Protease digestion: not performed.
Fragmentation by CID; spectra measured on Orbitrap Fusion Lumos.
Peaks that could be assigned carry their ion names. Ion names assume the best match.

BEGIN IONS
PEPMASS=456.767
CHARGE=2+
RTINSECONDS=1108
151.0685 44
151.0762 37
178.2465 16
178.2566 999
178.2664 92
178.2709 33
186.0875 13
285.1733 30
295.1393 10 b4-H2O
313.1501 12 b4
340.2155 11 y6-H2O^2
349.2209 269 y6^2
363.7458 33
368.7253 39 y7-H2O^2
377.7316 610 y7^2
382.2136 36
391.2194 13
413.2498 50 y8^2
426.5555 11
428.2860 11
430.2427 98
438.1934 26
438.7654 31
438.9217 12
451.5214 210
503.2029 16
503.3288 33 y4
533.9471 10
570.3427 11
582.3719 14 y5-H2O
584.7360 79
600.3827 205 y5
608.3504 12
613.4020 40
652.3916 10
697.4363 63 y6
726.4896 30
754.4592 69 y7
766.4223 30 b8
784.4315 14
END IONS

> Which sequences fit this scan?
SAGPPSLRK
Confidence in the match: 0.99